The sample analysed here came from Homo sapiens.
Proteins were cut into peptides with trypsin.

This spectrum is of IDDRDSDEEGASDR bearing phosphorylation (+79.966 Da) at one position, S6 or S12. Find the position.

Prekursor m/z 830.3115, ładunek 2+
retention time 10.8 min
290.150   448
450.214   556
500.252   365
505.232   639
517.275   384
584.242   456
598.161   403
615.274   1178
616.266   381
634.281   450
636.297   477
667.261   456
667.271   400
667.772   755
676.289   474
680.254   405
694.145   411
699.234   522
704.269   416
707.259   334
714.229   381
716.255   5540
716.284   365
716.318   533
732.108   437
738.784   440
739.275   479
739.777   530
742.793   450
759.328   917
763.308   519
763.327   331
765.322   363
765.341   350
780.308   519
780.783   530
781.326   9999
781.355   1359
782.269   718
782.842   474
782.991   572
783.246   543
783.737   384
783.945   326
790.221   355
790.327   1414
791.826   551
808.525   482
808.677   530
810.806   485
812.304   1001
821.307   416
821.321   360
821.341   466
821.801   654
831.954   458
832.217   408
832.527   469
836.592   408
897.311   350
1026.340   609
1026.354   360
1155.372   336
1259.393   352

There is a fit between y5 at 505.232, b6 at 782.269 and b8 at 1026.340 and S6, and none between y5 at 505.232, b6 at 782.269 and b8 at 1026.340 and S12. The modification is assigned to S6: IDDRDS[Phospho]DEEGASDR.

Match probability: 99%
Fragment matches:
290.150 y2
500.252 b4
505.232 y5
615.274 b5
616.266 y6-18
634.281 y6
667.271 y12-98^2
707.259 y12-18^2
716.255 y12^2
763.327 y7
781.326 p-98^2
782.269 b6
821.307 p-18^2
821.801 p-17^2
897.311 b7
1026.340 b8
1155.372 b9